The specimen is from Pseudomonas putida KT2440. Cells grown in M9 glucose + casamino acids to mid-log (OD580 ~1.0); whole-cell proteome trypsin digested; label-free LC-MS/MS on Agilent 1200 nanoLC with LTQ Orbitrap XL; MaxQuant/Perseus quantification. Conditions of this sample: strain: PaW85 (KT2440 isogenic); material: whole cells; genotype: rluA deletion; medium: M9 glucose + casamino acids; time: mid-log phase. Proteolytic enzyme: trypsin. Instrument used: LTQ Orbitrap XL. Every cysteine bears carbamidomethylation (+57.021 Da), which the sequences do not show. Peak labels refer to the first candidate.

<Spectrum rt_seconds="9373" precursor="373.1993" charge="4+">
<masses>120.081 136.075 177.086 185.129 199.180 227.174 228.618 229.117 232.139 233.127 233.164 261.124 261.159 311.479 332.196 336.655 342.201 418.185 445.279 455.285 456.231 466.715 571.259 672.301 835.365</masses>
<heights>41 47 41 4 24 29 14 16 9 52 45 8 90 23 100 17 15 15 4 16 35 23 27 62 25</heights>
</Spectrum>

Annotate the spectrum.
m/z 120.08: immonium F
m/z 136.08: immonium Y
m/z 185.13: internal-LA
m/z 199.18: internal-LL-CO
m/z 227.17: internal-LL
m/z 228.62: y4 2+
m/z 232.14: y2
m/z 233.13: internal-PY-CO
m/z 233.16: a2
m/z 261.12: internal-PY
m/z 261.16: b2
m/z 311.48: y8 3+
m/z 332.20: b3
m/z 336.66: y6 2+
m/z 418.19: y7 2+
m/z 445.28: b4
m/z 456.23: y4
m/z 466.72: y8 2+
m/z 571.26: y5
m/z 672.30: y6
m/z 835.37: y7

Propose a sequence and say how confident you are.
FLALLPYTDSHGR - firm

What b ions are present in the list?
b2, b3 and b4.

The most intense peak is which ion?
That's b3 at m/z 332.196, in other words the first 3 residues (FLA), charge 1+.